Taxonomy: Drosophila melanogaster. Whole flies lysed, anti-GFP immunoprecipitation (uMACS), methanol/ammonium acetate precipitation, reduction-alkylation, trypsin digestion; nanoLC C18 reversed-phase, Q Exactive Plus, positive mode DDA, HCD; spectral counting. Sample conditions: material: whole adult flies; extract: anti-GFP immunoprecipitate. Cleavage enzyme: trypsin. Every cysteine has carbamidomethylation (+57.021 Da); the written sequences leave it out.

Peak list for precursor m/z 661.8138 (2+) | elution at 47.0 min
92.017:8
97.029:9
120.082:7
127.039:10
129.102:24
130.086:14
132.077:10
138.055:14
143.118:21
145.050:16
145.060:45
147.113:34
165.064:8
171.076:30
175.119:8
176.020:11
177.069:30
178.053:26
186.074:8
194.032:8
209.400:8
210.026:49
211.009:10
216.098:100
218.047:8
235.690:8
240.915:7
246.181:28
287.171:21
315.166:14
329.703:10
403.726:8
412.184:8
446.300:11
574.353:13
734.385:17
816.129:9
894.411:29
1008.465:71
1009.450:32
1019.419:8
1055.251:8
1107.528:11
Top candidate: SGAVNCCQSIVK, probability 0.99
PTMs: only the fixed ones | Intensity explained: 53% | Cleavages seen: 9 of 11 | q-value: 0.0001 | Protein match: Pre-mRNA-processing factor 6 (Prp6, Q9VVU6) | Precursor neutral mass: 1321.613 Da | Order not fixed by the main ion series: S1-G2, S9-I10
Peak annotations:
| m/z | ion |
|---|---|
| 129.10 | y1-H2O |
| 130.09 | y1-NH3 |
| 145.06 | b2 |
| 147.11 | y1 |
| 216.10 | b3 |
| 246.18 | y2 |
| 287.17 | a4 |
| 315.17 | b4 |
| 412.18 | b5-NH3 |
| 446.30 | y4 |
| 574.35 | y5 |
| 734.39 | y6 |
| 894.41 | y7 |
| 1008.47 | y8 |
| 1107.53 | y9 |